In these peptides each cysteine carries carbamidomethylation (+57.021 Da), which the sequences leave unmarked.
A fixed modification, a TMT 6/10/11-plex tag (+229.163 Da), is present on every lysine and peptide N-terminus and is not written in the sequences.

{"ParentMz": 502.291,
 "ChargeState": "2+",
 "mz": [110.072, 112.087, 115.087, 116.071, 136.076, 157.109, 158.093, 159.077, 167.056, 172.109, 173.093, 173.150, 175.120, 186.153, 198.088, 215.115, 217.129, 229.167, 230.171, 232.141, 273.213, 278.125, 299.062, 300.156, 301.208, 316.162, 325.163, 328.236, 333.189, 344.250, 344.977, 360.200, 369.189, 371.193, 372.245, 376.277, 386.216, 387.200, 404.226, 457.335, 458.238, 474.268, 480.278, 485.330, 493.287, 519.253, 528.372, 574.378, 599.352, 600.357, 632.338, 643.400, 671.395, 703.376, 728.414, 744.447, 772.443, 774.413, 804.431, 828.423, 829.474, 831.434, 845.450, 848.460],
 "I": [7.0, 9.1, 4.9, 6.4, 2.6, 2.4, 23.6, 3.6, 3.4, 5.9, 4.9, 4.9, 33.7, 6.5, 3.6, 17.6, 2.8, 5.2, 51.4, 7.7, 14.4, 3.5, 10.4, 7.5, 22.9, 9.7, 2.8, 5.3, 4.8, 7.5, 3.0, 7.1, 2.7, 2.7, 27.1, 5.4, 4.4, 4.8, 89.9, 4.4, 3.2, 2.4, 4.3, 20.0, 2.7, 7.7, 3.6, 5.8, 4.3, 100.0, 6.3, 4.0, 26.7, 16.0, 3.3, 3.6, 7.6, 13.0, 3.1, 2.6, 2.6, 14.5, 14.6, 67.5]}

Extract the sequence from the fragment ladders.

Precursor m/z 502.291, charge 2+, neutral mass 1002.567 Da.

y ions: C-terminus first, starting mass water plus a proton (19.018):
y1 175.120: +156.102 = R
y2 232.141: +57.021 = G
y3 333.189: +101.048 = T
y4 404.226: +71.037 = A
y? 703.376: +299.150 = a gap that could be L/I + W
Final y -> MH+: 300.20 = A with the terminal +229.16

Here is the b series, read from the N-terminus and starting from a proton (1.007):
b1 301.208: +300.201 = A with the terminal +229.16
b? 600.357: +299.149 = a gap that could be L/I + W
b? 671.395: +71.038 = A
b? 772.443: +101.048 = T
Going from the last b ion to the whole peptide (MH+ minus water): 213.12 = a gap that could be G + R, or N + V

Result: A[299.149]ATGR, incomplete where a mass is shown.

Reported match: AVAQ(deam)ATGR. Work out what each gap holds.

Gap 299.149 -> VAQ(deam) (299.148)
Peptide mass: 1002.566 Da (calculated).

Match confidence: 95%
Matched peaks: 175.120 = y1 +R, 232.141 = y2 +G, 333.189 = y3 +T, 404.226 = y4 +A, 703.376 = y7 +VAQ(deam), 301.208 = b1 +A, 600.357 = b4 +VAQ(deam), 671.395 = b5 +A, 772.443 = b6 +T, 157.109 = y1-H2O, 158.093 = y1-NH3, 215.115 = y2-NH3, 316.162 = y3-NH3, 386.216 = y4-H2O, 387.200 = y4-NH3, 273.213 = a1, 643.400 = a5, 744.447 = a6, 493.287 = precursor-H2O++, 159.077 = int(TG), 173.093 = int(AT), 300.156 = int(VAQ(deam)), 371.193 = int(VAQ(deam)A), 112.087 = immonium R-NH3, 230.171 = cleaved tag